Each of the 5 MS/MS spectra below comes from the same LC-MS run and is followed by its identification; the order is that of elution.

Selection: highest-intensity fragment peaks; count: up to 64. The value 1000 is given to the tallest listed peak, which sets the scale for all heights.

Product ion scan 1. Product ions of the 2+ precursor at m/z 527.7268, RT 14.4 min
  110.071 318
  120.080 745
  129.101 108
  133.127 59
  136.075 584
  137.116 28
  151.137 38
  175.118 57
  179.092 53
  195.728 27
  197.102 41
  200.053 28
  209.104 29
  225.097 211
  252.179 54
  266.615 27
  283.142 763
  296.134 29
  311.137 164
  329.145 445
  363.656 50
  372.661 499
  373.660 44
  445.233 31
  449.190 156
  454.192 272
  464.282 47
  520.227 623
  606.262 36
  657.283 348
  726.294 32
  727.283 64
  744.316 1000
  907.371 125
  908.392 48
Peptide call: FYSHAC[+57.0215]NR
Assignment confidence: 99%
Calculated monoisotopic mass: 1053.4450 Da
Matched intensity: 91%
Observed mass: 1053.439 Da
Peaks accounted for: 110.07 = imm H, 120.08 = imm F, 136.08 = imm Y, 175.12 = y1, 197.10 = int. SH-CO, 209.10 = int. HA, 225.10 = int. SH, 283.14 = a2, 296.13 = int. SHA, 311.14 = b2, 329.15 = y5^2, 363.66 = y6-H2O^2, 372.66 = y6^2, 449.19 = y3, 454.19 = y7^2, 520.23 = y4, 606.26 = b5, 657.28 = y5, 727.28 = y6-NH3, 744.32 = y6, 907.37 = y7

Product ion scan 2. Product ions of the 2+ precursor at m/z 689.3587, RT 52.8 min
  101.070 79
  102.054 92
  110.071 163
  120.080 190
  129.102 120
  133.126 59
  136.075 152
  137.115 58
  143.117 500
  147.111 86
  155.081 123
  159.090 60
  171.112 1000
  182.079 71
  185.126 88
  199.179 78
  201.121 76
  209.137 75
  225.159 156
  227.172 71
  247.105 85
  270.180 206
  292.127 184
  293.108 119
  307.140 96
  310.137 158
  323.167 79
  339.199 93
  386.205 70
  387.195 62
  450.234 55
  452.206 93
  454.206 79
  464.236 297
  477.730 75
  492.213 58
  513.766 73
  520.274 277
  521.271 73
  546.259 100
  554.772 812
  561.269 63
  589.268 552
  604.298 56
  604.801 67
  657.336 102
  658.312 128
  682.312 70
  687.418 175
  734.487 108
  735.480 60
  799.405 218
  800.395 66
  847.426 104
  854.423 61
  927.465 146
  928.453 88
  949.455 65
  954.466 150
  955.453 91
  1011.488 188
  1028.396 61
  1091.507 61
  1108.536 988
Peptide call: AVVPGPAEHPLQY
Assignment confidence: 99%
Calculated monoisotopic mass: 1376.7089 Da
Matched intensity: 64%
Observed mass: 1376.703 Da
Peaks accounted for: 101.07 = imm Q, 102.05 = imm E, 110.07 = imm H, 136.08 = imm Y, 143.12 = a2, 155.08 = int. PG, 171.11 = b2, 182.08 = y1, 270.18 = b3, 292.13 = y2-H2O, 293.11 = y2-NH3, 310.14 = y2, 323.17 = int. PGPA, 339.20 = int. PLQ, 477.73 = y8^2, 520.27 = y4, 546.26 = y10-NH3^2, 554.77 = y10^2, 589.27 = int. PGPAEH, 604.30 = y11^2, 604.80 = y11^2 iso1, 657.34 = y5, 954.47 = y8, 1011.49 = y9, 1091.51 = y10-NH3, 1108.54 = y10

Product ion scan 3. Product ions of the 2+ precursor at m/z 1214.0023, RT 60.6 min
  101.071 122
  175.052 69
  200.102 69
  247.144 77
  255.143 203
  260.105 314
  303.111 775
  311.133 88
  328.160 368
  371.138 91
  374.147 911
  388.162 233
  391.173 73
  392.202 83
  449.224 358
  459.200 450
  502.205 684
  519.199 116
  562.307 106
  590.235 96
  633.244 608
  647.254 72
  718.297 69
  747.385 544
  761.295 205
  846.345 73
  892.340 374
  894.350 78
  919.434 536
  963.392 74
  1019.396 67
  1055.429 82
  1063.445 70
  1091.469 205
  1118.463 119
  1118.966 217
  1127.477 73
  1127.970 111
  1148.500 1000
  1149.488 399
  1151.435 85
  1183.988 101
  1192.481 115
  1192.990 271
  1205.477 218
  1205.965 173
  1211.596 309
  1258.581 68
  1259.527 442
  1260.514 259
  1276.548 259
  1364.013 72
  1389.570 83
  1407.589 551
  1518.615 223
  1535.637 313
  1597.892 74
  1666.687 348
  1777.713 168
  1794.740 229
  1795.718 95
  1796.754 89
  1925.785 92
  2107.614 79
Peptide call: [+43.0058]-MQAQMQMQMQGGDGDGGALGHHV
Assignment confidence: 99%
Calculated monoisotopic mass: 2425.9984 Da
Matched intensity: 78%
Observed mass: 2425.990 Da
Peaks accounted for: 101.07 = imm Q, 175.05 = b1, 200.10 = int. QA, 255.14 = y2, 260.11 = int. QM, 303.11 = b2, 328.16 = int. QAQ, 374.15 = b3, 388.16 = int. QMQ, 392.20 = y3, 449.22 = y4, 459.20 = int. QAQM, 502.21 = b4, 519.20 = int. QMQM, 562.31 = y5, 633.24 = b5, 747.39 = y8, 761.30 = b6, 892.34 = b7, 919.43 = y10, 963.39 = y19^2, 1091.47 = y12, 1118.46 = y22-NH3^2, 1118.97 = y22-NH3^2 iso1, 1148.50 = y13, 1151.44 = b9, 1205.48 = p-NH3^2, 1259.53 = y14-NH3, 1276.55 = y14, 1389.57 = y15-H2O, 1407.59 = y15, 1518.62 = y16-NH3, 1535.64 = y16, 1666.69 = y17, 1777.71 = y18-NH3, 1794.74 = y18, 1925.79 = y19

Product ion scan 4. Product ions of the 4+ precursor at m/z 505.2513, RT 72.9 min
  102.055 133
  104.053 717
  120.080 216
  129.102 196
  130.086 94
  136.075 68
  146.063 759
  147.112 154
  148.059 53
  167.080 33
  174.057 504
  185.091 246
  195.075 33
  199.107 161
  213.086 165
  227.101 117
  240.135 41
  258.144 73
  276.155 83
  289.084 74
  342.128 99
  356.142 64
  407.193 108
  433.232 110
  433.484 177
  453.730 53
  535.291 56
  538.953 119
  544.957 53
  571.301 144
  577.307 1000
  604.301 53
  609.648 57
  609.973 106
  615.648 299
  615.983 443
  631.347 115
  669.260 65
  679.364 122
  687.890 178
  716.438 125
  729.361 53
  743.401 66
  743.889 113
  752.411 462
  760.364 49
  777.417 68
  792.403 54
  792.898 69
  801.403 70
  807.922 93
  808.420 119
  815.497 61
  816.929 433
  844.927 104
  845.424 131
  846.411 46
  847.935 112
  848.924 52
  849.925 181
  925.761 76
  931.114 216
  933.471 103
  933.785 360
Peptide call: [+42.0106]-MDPEEIARKELEKMEK
Assignment confidence: 99%
Calculated monoisotopic mass: 2016.9860 Da
Matched intensity: 71%
Observed mass: 2016.976 Da
Peaks accounted for: 102.06 = imm E, 104.05 = imm M, 129.10 = y1-H2O, 130.09 = y1-NH3, 146.06 = a1, 147.11 = y1, 174.06 = b1, 185.09 = int. DP-CO, 199.11 = int. PE-CO, 213.09 = int. DP, 227.10 = int. PE, 258.14 = y2-H2O, 276.16 = y2, 289.08 = b2, 342.13 = int. DPE, 356.14 = int. PEE, 407.19 = y3, 433.23 = y14^4, 433.48 = y14^4 iso1, 453.73 = y7^2, 535.29 = y4, 544.96 = y13^3, 577.31 = y14^3, 615.65 = y15^3, 615.98 = y15^3 iso1, 631.35 = y10^2, 687.89 = y11^2, 743.40 = y12-H2O^2, 752.41 = y12^2, 777.42 = y6, 807.92 = y13-H2O^2, 808.42 = y13-NH3^2, 816.93 = y13^2

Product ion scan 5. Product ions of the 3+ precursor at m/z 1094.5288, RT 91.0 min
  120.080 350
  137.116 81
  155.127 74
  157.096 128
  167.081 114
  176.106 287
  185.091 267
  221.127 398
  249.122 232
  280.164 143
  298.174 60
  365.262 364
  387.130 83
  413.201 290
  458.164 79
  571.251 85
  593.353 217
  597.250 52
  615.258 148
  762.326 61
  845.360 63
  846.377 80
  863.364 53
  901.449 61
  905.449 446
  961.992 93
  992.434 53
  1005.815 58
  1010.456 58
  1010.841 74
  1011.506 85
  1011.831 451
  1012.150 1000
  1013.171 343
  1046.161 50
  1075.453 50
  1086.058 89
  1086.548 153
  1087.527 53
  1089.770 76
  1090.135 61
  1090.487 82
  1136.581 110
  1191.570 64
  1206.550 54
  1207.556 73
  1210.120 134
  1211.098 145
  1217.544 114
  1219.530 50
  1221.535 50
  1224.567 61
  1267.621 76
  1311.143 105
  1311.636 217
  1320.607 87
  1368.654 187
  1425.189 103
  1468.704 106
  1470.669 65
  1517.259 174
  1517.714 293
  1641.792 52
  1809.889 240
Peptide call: FTPSLDSDFTFTLPAGQKEC[+57.0215]FYQPM[+15.9949]PLK
Assignment confidence: 90%
Calculated monoisotopic mass: 3280.5461 Da
Matched intensity: 38%
Observed mass: 3280.565 Da
Peaks accounted for: 120.08 = imm F, 221.13 = a2, 249.12 = b2, 905.45 = y15^2, 961.99 = y16^2, 992.43 = b9-H2O, 1010.46 = b9, 1011.83 = y26^3, 1086.06 = y18^2, 1136.58 = y19^2, 1210.12 = y20^2, 1267.62 = y21^2, 1311.14 = y22^2, 1311.64 = y22^2 iso1, 1368.65 = y23^2, 1425.19 = y24^2, 1468.70 = y25^2, 1517.26 = y26^2, 1641.79 = y13, 1809.89 = y15

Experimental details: The sample comes from Homo sapiens. Sample conditions: extract: whole proteome; method: triplex SILAC (light/medium/heavy), basic reversed-phase fractionation, Q Exactive; silac mix: light lenalidomide 1 uM, medium lenalidomide 10 uM, heavy DMSO; fraction: 23. Fragmentation was carried out by HCD.